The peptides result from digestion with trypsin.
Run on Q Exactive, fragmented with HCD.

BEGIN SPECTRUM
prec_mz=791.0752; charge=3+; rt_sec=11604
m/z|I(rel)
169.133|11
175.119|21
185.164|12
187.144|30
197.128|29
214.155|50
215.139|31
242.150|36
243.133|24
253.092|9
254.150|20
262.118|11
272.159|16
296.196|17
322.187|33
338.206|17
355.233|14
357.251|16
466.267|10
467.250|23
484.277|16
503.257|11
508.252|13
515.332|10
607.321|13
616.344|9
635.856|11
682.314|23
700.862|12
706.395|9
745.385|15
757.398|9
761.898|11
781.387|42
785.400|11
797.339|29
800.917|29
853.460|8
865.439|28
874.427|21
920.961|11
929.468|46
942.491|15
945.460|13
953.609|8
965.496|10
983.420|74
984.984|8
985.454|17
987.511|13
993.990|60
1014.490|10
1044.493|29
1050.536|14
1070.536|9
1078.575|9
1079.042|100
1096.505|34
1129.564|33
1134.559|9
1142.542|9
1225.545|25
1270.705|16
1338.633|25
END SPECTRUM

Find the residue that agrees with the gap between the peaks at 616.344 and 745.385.
The distance between the peaks is 129.041, which fits the residue mass of glutamate (E), 129.043.

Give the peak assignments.
175.12: y1
503.26: y4
616.34: y5
745.39: y6
874.43: y7
987.51: y8
700.86: y11++
757.40: y12++
800.92: y13++
865.44: y14++
929.47: y15++
993.99: y16++
1050.54: y17++
1079.04: y18++
1129.56: y19++
215.14: b2
272.16: b3
920.96: y15-NH3++
984.98: y16-H2O++
1070.54: y18-NH3++
197.13: b2-H2O
254.15: b3-H2O
187.14: a2
785.40: precursor-NH3+++
243.13: internal LE

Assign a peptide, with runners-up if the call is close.
LTGLEQESLRQELEELQAER - confident
Probable co-eluting peptide: QLLEIWDSSADFR/2 at m/z 790.39, with b2 242.15, y2 322.19, b3 355.23, b4 484.28, y4 508.25, y6 682.31, y7 797.34, y8 983.42, y9 1096.51, y10 1225.55, y11 1338.63